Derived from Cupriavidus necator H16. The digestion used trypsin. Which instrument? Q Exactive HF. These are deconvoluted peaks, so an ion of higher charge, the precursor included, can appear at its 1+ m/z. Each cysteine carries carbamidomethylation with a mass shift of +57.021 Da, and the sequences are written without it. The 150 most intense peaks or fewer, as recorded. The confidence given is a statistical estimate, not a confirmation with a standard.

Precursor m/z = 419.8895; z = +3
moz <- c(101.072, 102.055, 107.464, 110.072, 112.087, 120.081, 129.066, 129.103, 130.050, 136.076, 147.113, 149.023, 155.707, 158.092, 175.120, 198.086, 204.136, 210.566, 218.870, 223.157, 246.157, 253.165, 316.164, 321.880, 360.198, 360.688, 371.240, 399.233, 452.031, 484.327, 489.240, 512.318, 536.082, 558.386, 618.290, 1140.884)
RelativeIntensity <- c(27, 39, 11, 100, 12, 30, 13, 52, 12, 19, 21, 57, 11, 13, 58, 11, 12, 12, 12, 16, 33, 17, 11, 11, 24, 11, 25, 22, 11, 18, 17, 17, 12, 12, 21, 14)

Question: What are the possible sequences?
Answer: LRELQEENAR
Confidence: secure

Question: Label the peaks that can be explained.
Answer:
* 101.072 = immonium Q
* 102.055 = immonium E
* 112.087 = immonium R-NH3
* 158.092 = y1-NH3
* 175.120 = y1
* 246.157 = y2
* 253.165 = b2-NH3
* 360.198 = y3
* 371.240 = a3
* 399.233 = b3
* 484.327 = a4
* 489.240 = y4
* 512.318 = b4
* 618.290 = y5

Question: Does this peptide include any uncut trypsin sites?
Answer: 1, located after R2.

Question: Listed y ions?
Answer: y1, y2, y3, y4 and y5.

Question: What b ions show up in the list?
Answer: b3 and b4.

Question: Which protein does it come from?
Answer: Transposase (E6A55_29680, A0AAE6DJS4), residues 118 to 127 (shared; other genes: 1).